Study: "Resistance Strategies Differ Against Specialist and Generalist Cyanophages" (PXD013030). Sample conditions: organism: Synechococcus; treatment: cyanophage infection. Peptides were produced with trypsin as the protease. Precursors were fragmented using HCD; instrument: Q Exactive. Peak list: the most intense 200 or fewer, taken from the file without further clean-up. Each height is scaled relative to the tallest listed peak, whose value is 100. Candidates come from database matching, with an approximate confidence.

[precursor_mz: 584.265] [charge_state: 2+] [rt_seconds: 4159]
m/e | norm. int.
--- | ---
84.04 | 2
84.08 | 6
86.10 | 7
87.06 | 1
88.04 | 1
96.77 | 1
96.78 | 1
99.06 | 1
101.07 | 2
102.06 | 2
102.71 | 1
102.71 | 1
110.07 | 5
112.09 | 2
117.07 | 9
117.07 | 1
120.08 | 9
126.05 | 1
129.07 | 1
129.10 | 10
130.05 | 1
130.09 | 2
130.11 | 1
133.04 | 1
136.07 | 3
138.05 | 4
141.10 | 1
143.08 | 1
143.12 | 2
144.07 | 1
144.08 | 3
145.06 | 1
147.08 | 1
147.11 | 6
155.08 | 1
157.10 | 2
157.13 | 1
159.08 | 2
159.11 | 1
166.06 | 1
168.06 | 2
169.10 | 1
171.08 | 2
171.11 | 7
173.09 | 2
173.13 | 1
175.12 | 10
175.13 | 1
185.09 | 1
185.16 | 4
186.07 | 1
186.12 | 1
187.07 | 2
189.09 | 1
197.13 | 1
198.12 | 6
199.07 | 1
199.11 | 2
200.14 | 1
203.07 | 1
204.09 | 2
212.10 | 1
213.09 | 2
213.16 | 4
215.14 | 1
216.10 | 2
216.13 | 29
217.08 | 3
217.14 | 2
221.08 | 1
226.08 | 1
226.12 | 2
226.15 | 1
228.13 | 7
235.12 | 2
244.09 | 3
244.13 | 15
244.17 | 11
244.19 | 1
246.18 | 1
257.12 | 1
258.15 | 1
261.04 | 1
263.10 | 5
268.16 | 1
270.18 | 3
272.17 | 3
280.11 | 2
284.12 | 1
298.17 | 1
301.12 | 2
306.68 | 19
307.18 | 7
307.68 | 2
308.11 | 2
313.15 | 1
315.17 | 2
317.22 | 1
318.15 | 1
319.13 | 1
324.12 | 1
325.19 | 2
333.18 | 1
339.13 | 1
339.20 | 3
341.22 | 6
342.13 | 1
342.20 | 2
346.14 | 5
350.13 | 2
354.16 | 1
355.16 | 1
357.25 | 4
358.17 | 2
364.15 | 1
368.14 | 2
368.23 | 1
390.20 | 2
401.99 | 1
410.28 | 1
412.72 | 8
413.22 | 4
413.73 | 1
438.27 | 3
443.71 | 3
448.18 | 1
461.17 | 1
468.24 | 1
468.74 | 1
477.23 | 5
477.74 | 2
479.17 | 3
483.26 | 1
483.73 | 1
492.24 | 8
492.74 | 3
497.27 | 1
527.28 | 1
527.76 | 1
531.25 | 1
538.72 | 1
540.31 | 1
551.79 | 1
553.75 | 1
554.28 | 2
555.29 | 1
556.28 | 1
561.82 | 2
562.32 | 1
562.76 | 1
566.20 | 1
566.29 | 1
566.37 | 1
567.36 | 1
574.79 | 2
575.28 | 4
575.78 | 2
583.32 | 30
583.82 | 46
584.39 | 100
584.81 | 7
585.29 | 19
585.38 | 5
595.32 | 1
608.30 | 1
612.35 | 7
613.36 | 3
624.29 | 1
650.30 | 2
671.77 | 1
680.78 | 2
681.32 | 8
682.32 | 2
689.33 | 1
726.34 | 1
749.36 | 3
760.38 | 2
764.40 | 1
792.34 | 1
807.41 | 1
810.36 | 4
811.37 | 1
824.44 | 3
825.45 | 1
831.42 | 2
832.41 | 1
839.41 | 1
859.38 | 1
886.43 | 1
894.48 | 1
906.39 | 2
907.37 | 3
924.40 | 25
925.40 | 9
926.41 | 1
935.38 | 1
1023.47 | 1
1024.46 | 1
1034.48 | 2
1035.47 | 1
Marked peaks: 84.04 (E-H2O immonium); 84.08 (K-NH3 immonium); 87.06 (N immonium); 102.06 (E immonium); 117.07 (a1); 120.08 (F immonium); 129.10 (y1-H2O); 130.09 (y1-NH3); 130.11 (y1-H2O+i); 145.06 (b1); 147.11 (y1); 216.13 (a2); 217.14 (a2+i); 226.08 (internal GGE-H2O); 226.12 (b2-H2O); 244.09 (internal GGE); 244.13 (b2); 258.15 (y2-H2O); 315.17 (y3-H2O); 333.18 (y3); 358.17 (b3); 390.20 (y4); 448.18 (internal NEGF); 477.23 (y5); 624.29 (y6); 681.32 (y7); 682.32 (y7+i); 792.34 (y8-H2O); 810.36 (y8); 811.37 (y8+i); 906.39 (y9-H2O); 907.37 (y9-NH3); 924.40 (y9); 925.40 (y9+i); 926.41 (y9+2i); 1023.47 (y10)
Peptide matches:
#1 (+57.02)-SVNEGFSGGEK, long shot, 35%
#2 something else, likely, 65%